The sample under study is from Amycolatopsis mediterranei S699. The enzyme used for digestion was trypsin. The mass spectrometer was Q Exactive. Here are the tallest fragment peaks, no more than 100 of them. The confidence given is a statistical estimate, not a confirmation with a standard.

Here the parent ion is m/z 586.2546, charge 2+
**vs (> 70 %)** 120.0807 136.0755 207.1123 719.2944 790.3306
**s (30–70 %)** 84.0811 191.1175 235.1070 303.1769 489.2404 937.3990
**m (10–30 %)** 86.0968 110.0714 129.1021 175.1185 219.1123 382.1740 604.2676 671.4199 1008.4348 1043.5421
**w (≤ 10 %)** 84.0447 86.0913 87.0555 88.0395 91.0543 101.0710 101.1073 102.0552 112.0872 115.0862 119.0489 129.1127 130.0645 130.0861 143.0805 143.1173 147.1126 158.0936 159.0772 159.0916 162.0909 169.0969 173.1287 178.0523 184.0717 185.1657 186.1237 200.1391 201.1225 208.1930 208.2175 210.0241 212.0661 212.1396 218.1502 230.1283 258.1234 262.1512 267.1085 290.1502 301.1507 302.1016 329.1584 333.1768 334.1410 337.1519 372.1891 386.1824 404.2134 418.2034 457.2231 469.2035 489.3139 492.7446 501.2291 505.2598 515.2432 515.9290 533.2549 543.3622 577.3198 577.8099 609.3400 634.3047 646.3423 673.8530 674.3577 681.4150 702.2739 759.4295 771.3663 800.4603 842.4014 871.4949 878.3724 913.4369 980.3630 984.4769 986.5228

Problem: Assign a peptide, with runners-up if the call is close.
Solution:
- YAFADDADGAR 0.99

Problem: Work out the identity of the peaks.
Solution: 88.04 -> imm. D, 112.09 -> imm. R-NH3, 120.08 -> imm. F, 129.11 -> imm. R, 136.08 -> imm. Y, 158.09 -> y1-NH3, 175.12 -> y1, 191.12 -> int AF-CO, 207.11 -> a2, 219.11 -> int AF, 235.11 -> b2, 290.15 -> int AFA, 303.18 -> y3, 334.14 -> int FAD, 382.17 -> b3, 418.20 -> y4, 469.20 -> y9++, 489.24 -> y5, 604.27 -> y6, 702.27 -> y7-NH3, 719.29 -> y7, 790.33 -> y8, 937.40 -> y9, 1008.43 -> y10

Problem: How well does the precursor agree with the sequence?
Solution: Using the theoretical m/z of 586.2544, one obtains an error of +0.4 ppm.

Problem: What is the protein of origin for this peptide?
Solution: Secreted protein (RAM_46950, A0A9R0P7X0), residues 142 to 152.

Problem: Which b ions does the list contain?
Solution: b2 and b3.

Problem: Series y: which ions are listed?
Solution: y1, y3, y4, y5, y6, y7, y8, y9 and y10.